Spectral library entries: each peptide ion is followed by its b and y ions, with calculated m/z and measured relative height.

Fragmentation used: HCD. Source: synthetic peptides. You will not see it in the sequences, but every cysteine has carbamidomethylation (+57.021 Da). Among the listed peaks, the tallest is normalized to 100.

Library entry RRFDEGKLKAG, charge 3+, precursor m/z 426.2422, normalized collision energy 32
147.076,26 <y2>
157.108,4 <b2++>
275.171,10 <y3>
288.156,69 <b4++>
313.210,2 <b2>
352.677,7 <b5++>
381.188,6 <b6++>
388.255,3 <y4>
445.236,100 <b7++>
501.778,20 <b8++>
565.825,30 <b9++>
575.305,11 <b4>
702.414,3 <y7>
761.369,6 <b6>
889.464,6 <b7>

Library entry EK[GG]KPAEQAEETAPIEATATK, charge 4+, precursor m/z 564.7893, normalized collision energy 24
147.113,1 <y1>
248.160,1 <y2>
319.198,1 <y3>
372.188,2 <b2>
415.735,100 <y8++>
420.245,4 <y4>
451.253,4 <y9++>
452.553,1 <b11+++>
491.282,10 <y5>
508.583,2 <b13+++>
563.280,6 <b9++>
620.325,35 <y6>
627.802,12 <b10++>
670.332,7 <b18+++>
678.326,25 <b11++>
713.844,52 <b12++>
733.409,15 <y7>
762.370,1 <b13++>
818.912,3 <b14++>
830.462,44 <y8>
901.499,1 <y9>

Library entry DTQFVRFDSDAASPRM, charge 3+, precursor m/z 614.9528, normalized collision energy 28
150.058,8 <y1>
202.110,1 <y3++>
217.082,17 <b2>
245.626,2 <y4++>
316.663,1 <y6++>
345.140,10 <b3>
403.212,16 <y3>
490.244,34 <y4>
492.209,6 <b4>
505.241,1 <b8++>
548.757,3 <b9++>
561.281,45 <y5>
591.277,2 <b5>
606.270,11 <b10++>
626.791,29 <y11++>
632.318,22 <y6>
641.789,2 <b11++>
676.325,46 <y12++>
747.345,12 <y7>
749.859,100 <y13++>
813.888,59 <y14++>
834.377,10 <y8>
894.447,2 <b7>
949.404,3 <y9>
1009.474,6 <b8>
1096.506,4 <b9>
1211.533,5 <b10>
1282.570,3 <b11>

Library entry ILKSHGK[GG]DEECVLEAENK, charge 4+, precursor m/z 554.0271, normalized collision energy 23
147.113,2 <y1>
227.175,7 <b2>
261.156,9 <y2>
295.643,2 <y5++>
352.185,27 <y6++>
390.198,6 <y3>
401.719,3 <y7++>
417.882,1 <b10+++>
461.235,37 <y4>
471.226,41 <b11+++>
481.734,2 <y8++>
504.249,47 <b12+++>
541.943,24 <b13+++>
561.799,2 <b9++>
584.958,12 <b14+++>
590.278,93 <y5>
591.269,21 <y14+++>
608.637,3 <b15+++>
626.320,8 <b10++>
651.651,2 <b16+++>
662.978,30 <y16+++>
700.672,35 <y17+++>
703.362,79 <y6>
706.335,75 <b11++>
755.870,100 <b12++>
802.430,10 <y7>
812.412,17 <b13++>
876.933,3 <b14++>
962.461,2 <y8>

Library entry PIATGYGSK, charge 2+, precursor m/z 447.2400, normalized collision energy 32
147.113,8 <y1>
211.144,25 <b2>
234.145,8 <y2>
282.181,6 <b3>
291.166,22 <y3>
383.229,1 <b4>
454.230,10 <y4>
511.251,18 <y5>
612.299,24 <y6>
683.336,100 <y7>
796.420,33 <y8>

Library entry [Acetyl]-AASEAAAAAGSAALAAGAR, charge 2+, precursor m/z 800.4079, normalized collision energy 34
175.119,12 <y1>
185.092,11 <b2>
246.156,2 <y2>
272.124,13 <b3>
303.178,12 <y3>
374.215,15 <y4>
401.167,48 <b4>
445.252,17 <y5>
472.204,95 <b5>
543.241,84 <b6>
558.336,11 <y6>
614.278,64 <b7>
629.373,20 <y7>
685.315,31 <b8>
700.410,15 <y8>
756.352,8 <b9>
787.442,21 <y9>
813.374,3 <b10>
844.464,100 <y10>
915.501,67 <y11>
986.538,62 <y12>
1057.575,43 <y13>
1128.612,24 <y14>
1199.649,11 <y15>
1328.692,4 <y16>

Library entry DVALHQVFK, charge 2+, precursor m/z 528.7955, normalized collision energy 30
147.113,75 <y1>
215.103,94 <b2>
286.140,74 <b3>
294.181,35 <y2>
329.687,29 <y5++>
386.229,24 <y6++>
393.250,14 <y3>
399.224,5 <b4>
421.748,100 <y7++>
471.282,30 <y8++>
521.308,35 <y4>
536.283,16 <b5>
658.367,91 <y5>
664.341,25 <b6>
763.410,30 <b7>
771.451,49 <y6>
842.488,93 <y7>
910.478,19 <b8>

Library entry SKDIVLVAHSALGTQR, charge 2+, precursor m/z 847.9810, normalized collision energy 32
175.119,16 <y1>
216.134,11 <b2>
331.161,27 <b3>
435.233,5 <y8++>
444.245,18 <b4>
461.247,9 <y4>
543.314,21 <b5>
574.331,9 <y5>
576.828,5 <y11++>
626.362,6 <y12++>
645.368,10 <y6>
656.398,20 <b6>
682.904,9 <y13++>
732.400,33 <y7>
740.418,10 <y14++>
755.466,16 <b7>
804.465,5 <y15++>
826.503,8 <b8>
869.459,56 <y8>
940.496,100 <y9>
963.562,9 <b9>
1039.564,58 <y10>
1152.648,62 <y11>
1234.715,4 <b12>
1251.717,30 <y12>
1364.801,5 <y13>
1479.828,5 <y14>